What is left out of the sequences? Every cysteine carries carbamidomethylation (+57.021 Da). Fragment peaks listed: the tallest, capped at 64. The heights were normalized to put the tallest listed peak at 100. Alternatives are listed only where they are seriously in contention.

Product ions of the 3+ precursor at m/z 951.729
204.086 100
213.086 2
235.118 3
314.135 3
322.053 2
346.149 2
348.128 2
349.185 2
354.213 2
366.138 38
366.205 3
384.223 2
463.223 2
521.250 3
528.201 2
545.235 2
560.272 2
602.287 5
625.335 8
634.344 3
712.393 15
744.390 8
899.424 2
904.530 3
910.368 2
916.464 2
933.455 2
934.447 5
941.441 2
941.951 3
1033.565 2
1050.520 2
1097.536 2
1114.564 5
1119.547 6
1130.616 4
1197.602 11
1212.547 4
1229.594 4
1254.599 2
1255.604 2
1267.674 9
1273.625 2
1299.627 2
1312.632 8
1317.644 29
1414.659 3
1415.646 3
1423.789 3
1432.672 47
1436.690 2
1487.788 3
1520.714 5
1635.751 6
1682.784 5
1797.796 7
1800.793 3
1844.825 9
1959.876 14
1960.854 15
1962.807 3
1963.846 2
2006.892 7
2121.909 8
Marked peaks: y(4) (521.250); y(8) (916.464); y(10) (1114.564); b(2) (213.086); b(3) (314.135); y(10)-NH3 (1097.536); HexNAc oxonium (204.086); HexHexNAc oxonium (366.138); Y0 (1229.594); Y1 (1432.672); Y2 (1635.751); Y3 (1797.796); Y5 (2121.909)
Best match: DPTPLAN(HexNAc4Hex5)CSVR at M+1 (prob. 90%)
Modified residues: an N-glycan of composition HexNAc4Hex5 on N7
Intensity explained: 48%
Bond coverage: 4 of 10
Observed mass: 2852.165 Da (M+1 peak)
Residues the ladder does not order: P4-N7, C8-R11

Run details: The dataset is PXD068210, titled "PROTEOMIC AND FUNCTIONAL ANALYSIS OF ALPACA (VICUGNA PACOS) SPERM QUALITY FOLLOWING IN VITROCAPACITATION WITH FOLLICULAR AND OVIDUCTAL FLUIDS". The material is from Vicugna pacos. Recorded for this sample: material: follicular fluid; time: preovulatory (7-9 mm follicles). Peptides were generated by digestion with trypsin. Instrument: Q Exactive; fragmentation: HCD.